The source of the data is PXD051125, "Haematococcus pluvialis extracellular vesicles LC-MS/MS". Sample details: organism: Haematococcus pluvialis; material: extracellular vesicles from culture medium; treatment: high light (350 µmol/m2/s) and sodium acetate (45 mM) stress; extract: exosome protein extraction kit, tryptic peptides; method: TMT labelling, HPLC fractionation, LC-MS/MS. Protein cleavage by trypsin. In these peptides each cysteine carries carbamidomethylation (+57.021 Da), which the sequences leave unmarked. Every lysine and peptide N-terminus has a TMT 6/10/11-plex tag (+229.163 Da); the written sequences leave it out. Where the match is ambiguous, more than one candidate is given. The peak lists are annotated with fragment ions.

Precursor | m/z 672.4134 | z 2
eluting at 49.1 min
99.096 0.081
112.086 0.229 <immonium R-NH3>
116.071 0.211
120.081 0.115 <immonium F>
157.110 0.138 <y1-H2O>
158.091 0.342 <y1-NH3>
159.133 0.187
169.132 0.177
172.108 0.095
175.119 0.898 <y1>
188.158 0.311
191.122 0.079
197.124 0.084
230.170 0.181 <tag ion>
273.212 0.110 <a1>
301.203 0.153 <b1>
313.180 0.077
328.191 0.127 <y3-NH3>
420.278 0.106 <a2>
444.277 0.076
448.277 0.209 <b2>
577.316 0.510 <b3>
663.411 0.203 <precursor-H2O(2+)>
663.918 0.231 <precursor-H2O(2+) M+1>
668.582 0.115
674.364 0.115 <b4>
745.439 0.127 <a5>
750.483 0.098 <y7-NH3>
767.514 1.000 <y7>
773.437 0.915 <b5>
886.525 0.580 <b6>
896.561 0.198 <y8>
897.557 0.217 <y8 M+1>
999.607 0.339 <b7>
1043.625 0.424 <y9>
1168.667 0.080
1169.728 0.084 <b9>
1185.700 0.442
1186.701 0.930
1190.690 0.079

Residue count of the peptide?
The peptide has 10 residues.

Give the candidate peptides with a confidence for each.
AFEPVLIIGR
Confidence: very high
Close rivals: none close

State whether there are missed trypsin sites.
The peptide contains none.

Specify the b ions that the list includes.
b1, b2, b3, b4, b5, b6, b7 and b9.